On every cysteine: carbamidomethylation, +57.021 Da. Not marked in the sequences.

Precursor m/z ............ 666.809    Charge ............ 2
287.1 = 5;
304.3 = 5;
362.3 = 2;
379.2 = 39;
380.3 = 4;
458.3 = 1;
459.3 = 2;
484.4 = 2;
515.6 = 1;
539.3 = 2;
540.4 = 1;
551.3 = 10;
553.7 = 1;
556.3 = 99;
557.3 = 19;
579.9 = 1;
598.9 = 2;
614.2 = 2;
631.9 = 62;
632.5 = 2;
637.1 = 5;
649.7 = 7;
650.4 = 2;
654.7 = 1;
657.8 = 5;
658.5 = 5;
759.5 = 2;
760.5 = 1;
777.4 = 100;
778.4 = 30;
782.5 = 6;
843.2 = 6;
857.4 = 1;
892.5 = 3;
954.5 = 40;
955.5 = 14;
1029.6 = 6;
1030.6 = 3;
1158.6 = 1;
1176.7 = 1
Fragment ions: 379.2 y3 +FGR | 551.3 y5 +GD | 777.4 y7 +PE | 892.5 y8 +D | 1029.6 y9 +H | 304.3 b2 +FR | 556.3 b4 +HD | 782.5 b6 +PE | 954.5 b8 +GD | 759.5 y7-H2O | 287.1 b2-NH3 | 539.3 b4-NH3 | 657.8 parent-H2O 2+ | 380.3 y3 isotope | 557.3 b4 isotope | 760.5 y7-H2O isotope | 778.4 y7 isotope | 955.5 b8 isotope | 1030.6 y9 isotope
Assignment: FRHDPEGDFGR
Confidence in the match: almost certain, 99%
PTMs: none
Monoisotopic mass: 1331.6007 Da
Share of listed intensity explained: 78%
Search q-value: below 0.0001
Protein match: Regulatory protein MsrR (msrR, Q931S1)
Location: 217-227
Organism: Staphylococcus aureus
Neutral mass: 1331.603 Da

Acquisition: Sample species: Staphylococcus aureus subsp. aureus str. Newman. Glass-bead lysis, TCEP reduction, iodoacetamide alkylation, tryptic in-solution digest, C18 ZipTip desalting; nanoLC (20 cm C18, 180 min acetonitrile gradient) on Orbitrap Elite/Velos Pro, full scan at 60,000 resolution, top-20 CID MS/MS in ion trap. Experimental condition: strain: Newman; material: cells; medium: chemically defined medium without methionine; treatment: methionine addition after methionine deprivation; dose: 10 mM methionine; time: 240 min after methionine addition; method: Orbitrap Elite, label-free. Proteins were digested with trypsin. Peptide fragmentation: CID. Fragment tolerance: 0.5 m/z.